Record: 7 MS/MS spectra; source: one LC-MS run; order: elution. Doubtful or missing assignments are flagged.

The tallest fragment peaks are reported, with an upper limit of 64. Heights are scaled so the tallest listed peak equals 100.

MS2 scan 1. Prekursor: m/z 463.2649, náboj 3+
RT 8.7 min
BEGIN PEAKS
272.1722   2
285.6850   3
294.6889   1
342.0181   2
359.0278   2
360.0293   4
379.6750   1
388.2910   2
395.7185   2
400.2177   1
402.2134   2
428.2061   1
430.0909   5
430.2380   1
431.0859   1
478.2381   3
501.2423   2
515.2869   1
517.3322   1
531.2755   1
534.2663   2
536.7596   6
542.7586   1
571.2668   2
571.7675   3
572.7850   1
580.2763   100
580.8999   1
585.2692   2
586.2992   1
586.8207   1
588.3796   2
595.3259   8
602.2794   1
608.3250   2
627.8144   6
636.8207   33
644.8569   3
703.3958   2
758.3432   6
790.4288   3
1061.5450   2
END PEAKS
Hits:
  VVKDGVSDAELKK: 0.90
Formula: C60H106N16O21 | Species: Myxococcus xanthus | Residues the ladder does not order: D4-V6, L11-K13
Marked peaks:
ion	m/z
y3	388.2910
y4	517.3322
y5^2	294.6889
y6	703.3958
y7	790.4288
y7^2	395.7185
y10	1061.5450
y10^2	531.2755
y11^2	595.3259
y12^2	644.8569
y12^3	430.2380
y5-H2O^2	285.6850

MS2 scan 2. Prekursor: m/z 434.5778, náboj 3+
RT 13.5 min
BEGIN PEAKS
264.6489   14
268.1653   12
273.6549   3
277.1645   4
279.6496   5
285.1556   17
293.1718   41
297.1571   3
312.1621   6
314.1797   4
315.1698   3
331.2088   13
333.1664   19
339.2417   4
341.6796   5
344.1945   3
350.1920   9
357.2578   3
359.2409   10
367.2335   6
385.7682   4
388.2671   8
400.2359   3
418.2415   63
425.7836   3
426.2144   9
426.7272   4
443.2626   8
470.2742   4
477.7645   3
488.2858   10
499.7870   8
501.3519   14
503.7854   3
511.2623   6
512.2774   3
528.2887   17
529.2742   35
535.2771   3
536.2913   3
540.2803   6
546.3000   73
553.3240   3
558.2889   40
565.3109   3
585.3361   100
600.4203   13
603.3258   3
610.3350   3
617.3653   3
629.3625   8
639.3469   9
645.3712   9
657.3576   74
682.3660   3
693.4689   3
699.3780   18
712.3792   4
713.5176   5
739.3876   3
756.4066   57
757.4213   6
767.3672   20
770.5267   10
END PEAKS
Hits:
  KSQVDVVQSVGR: 0.99
Formula: C54H96N18O19 | Species: Myxococcus xanthus | Residues the ladder does not order: K1-Q3, V10-R12
Marked peaks:
ion	m/z
y3	331.2088
y4	418.2415
y5	546.3000
y5^2	273.6549
y6	645.3712
b3	344.1945
b4	443.2626
b5	558.2889
b5^2	279.6496
b6	657.3576
y3-NH3	314.1797
y4-H2O	400.2359
y5-H2O	528.2887
y5-NH3	529.2742
y5-H2O^2	264.6489
b5-H2O	540.2803
b6-H2O	639.3469
a6	629.3625
int. SQV-H2O	297.1571
int. SQV	315.1698
Probable co-eluting peptide: LGNPELAR, 2+, precursor 435.25. Ions: b3 285.1556, y3 359.2409, y4 488.2858, y5 585.3361, y6 699.3780, y7 756.4066

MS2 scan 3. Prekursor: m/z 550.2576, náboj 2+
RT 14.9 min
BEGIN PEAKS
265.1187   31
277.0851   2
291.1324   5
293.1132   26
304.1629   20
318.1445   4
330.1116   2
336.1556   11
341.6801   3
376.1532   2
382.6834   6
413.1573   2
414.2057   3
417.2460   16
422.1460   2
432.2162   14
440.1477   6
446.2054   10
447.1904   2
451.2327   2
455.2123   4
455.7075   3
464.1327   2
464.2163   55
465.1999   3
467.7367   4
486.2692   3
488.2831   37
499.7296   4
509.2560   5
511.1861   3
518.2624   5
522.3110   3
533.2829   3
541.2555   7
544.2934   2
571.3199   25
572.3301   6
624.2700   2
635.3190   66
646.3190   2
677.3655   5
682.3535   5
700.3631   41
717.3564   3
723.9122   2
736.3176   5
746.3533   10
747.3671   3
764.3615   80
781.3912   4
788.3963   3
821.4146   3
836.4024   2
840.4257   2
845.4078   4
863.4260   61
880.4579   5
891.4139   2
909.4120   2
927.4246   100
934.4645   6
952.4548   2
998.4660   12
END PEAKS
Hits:
  TAYEM(+15.99)ALER: 0.99
Formula: C46H74N12O17S | Species: Myxococcus xanthus | Residues the ladder does not order: E8-R9
Marked peaks:
ion	m/z
y2	304.1629
y3	417.2460
y4	488.2831
y5	635.3190
y6	764.3615
y6^2	382.6834
y7	927.4246
y7^2	464.2163
y8	998.4660
y8^2	499.7296
b3	336.1556
b4	465.1999
y5-CH4SO	571.3199
y6-CH4SO	700.3631
y6-H2O	746.3533
y7-CH4SO	863.4260
y7-H2O	909.4120
y7-CH4SO^2	432.2162
y7-H2O^2	455.2123
y7-NH3^2	455.7075
y8-CH4SO	934.4645
y8-CH4SO^2	467.7367
b3-H2O	318.1445
b4-H2O	447.1904
p-CH4SO^2	518.2624
p-H2O^2	541.2555
int. YE-CO	265.1187
int. EM(+15.99)	277.0851
int. YE	293.1132
int. YEM(+15.99)	440.1477
int. AYEM(+15.99)	511.1861

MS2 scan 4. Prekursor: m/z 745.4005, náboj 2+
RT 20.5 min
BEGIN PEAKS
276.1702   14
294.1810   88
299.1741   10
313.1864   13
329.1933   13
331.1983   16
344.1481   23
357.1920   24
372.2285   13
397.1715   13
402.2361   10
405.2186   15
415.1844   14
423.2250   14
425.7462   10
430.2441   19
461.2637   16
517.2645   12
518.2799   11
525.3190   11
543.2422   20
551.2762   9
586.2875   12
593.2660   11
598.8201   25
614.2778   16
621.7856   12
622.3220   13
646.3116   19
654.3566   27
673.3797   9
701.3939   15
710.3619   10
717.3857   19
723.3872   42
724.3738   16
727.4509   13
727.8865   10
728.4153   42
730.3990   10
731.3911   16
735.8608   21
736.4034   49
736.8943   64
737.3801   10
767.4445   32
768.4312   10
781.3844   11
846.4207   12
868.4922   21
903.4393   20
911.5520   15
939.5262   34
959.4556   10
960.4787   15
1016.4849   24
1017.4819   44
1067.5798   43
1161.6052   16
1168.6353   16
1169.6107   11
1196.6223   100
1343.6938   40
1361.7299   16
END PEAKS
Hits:
  ARTPVELTAQEFK: 0.99
Formula: C66H108N18O21 | Species: Myxococcus xanthus | Residues the ladder does not order: A1-T3, P4-V5
Marked peaks:
ion	m/z
y2	294.1810
y3	423.2250
y4	551.2762
y5	622.3220
y10	1161.6052
b3	329.1933
b5	525.3190
b6	654.3566
b7	767.4445
b8	868.4922
b9	939.5262
b10	1067.5798
b11	1196.6223
b11^2	598.8201
b12	1343.6938
y2-H2O	276.1702
y3-H2O	405.2186
b8-H2O^2	425.7462
b9-H2O^2	461.2637
a11	1168.6353
p-H2O^2	736.4034
p-NH3^2	736.8943

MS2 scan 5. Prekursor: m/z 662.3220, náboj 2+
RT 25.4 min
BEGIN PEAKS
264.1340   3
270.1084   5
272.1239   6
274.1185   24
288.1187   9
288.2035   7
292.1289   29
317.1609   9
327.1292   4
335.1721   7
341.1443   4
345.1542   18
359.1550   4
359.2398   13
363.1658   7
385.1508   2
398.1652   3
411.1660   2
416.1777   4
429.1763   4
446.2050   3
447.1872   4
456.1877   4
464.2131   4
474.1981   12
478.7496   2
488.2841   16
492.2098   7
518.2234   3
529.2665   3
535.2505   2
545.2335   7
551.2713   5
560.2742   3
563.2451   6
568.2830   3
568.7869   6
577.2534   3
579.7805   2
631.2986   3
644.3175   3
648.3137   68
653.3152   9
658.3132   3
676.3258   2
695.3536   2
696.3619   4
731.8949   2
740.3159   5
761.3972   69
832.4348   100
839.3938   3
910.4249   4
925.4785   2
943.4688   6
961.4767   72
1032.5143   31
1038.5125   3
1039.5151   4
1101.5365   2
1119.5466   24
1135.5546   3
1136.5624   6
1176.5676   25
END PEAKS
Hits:
  FGSAEALC(+57.02)EALR: 0.99
Formula: C56H90N16O19S | Species: Myxococcus xanthus | Residues the ladder does not order: L11-R12
Marked peaks:
ion	m/z
y2	288.2035
y3	359.2398
y4	488.2841
y5	648.3137
y6	761.3972
y7	832.4348
y8	961.4767
y9	1032.5143
y10	1119.5466
y10^2	560.2742
y11	1176.5676
b3	292.1289
b4	363.1658
b5	492.2098
b6	563.2451
b7	676.3258
y8-H2O	943.4688
y10-H2O	1101.5365
y10-H2O^2	551.2713
y11-H2O^2	579.7805
b3-H2O	274.1185
b4-H2O	345.1542
b5-H2O	474.1981
b6-H2O	545.2335
b7-H2O	658.3132
a3	264.1340
a4	335.1721
a5	464.2131
a6	535.2505
p-H2O^2	653.3152
int. SAE-H2O	270.1084
int. AEA	272.1239
int. SAE	288.1187
int. SAEA	359.1550

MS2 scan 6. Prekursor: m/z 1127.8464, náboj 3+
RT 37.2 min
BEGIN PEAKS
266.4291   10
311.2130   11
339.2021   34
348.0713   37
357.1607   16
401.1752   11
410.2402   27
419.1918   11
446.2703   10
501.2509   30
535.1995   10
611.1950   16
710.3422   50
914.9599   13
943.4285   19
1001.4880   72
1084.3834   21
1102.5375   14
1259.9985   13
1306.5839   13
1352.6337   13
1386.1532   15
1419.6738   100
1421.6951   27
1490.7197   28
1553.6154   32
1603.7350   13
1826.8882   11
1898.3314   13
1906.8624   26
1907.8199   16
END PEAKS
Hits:
  M(+15.99)MSGGMPGMGMPMQLPQIAPGYTPPMGQAAMAK: 0.25
  MMSGGM(+15.99)PGMGMPMQLPQIAPGYTPPMGQAAMAK: 0.15
  MM(+15.99)SGGMPGMGMPMQLPQIAPGYTPPMGQAAMAK: 0.15
The site of the modification is ambiguous.
Marked peaks under the best match:
ion	m/z
y10	1001.4880
y10^2	501.2509
y11	1102.5375
y14	1419.6738
y14^2	710.3422
y15	1490.7197
y18^2	914.9599
y27^2	1386.1532
b6	611.1950
b11	1084.3834
b15	1553.6154
int. QLP	339.2021
int. PMQ	357.1607
int. PQIA	410.2402
int. PGYT	419.1918

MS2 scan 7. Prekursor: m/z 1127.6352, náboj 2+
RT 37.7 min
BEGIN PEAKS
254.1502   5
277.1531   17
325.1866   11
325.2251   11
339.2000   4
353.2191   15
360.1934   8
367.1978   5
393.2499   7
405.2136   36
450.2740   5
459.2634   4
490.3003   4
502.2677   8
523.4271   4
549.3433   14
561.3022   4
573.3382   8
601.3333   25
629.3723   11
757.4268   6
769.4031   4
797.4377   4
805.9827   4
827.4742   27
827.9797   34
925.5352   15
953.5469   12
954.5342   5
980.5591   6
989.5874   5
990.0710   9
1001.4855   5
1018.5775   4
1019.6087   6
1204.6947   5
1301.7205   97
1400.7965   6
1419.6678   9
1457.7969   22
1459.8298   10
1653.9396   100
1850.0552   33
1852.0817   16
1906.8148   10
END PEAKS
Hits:
  YLQPVPVGVPGELYIGGVGLAR: 0.90
Formula: C106H168N26O28 | Species: Myxococcus xanthus | Residues the ladder does not order: Y1-L2, P6-V7, P10-I15, G16-R22
Marked peaks:
ion	m/z
y7	629.3723
y13	1301.7205
y14	1400.7965
y15	1457.7969
y17	1653.9396
y17^2	827.4742
y19	1850.0552
y19^2	925.5352
b2	277.1531
b3	405.2136
b4	502.2677
b5	601.3333
b9	953.5469
y20-H2O^2	980.5591
a5	573.3382
int. PVG	254.1502
int. QPV	325.1866
int. LQP	339.2000
int. VPVG	353.2191
int. PVPV	393.2499
int. PVPVG	450.2740
int. PVPVGV	549.3433
y17^2 13C	827.9797

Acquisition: The sample comes from Myxococcus xanthus DK 1622. Sample details: strain: DK1622 background; material: cells. Peptides were generated by digestion with trypsin. Setup: Orbitrap Exploris 480, HCD.